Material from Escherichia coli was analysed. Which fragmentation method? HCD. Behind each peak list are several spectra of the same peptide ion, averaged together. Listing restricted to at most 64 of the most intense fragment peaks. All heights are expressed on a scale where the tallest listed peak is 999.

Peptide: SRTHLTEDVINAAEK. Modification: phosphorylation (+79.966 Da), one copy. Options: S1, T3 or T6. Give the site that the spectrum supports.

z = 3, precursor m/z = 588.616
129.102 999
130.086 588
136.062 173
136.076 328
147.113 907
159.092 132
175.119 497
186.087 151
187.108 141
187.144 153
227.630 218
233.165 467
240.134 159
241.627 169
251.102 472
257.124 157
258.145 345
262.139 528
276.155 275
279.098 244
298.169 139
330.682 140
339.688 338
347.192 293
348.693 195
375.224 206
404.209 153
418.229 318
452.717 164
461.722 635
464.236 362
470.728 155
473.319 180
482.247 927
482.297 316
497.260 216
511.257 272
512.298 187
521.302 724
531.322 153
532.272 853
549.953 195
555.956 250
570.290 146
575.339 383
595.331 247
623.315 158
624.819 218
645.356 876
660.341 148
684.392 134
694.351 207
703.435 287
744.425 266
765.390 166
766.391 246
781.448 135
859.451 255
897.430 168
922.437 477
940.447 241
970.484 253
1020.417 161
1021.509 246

The modified residue is T6: SRTHLT(+79.97)EDVINAAEK. With the modification on T6 there is a fit to b4(2+) at 241.627, b4 at 482.247 and b5 at 595.331; with it on T3 there is not. Checked against b4(2+) at 241.627, b4 at 482.247 and b5 at 595.331: T6 fits, no fit for S1.

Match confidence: very high
Peak annotations: {"129.102": "y1-18", "130.086": "y1-17", "147.113": "y1", "186.087": "NA internal", "241.627": "b4(2+)", "257.124": "NAA internal", "258.145": "y2-18", "276.155": "y2", "298.169": "b5(2+)", "339.688": "b6-98(2+)", "347.192": "y3", "404.209": "b7-98(2+)", "418.229": "y4", "461.722": "b8-98(2+)", "464.236": "b4-18", "482.247": "b4", "511.257": "b9-98(2+)", "532.272": "y5", "555.956": "prec-98(3+)", "595.331": "b5", "624.819": "b11-98(2+)", "645.356": "y6", "660.341": "b12-98(2+)", "744.425": "y7", "859.451": "y8", "922.437": "b8-98", "970.484": "y9-18", "1020.417": "b8", "1021.509": "b9-98"}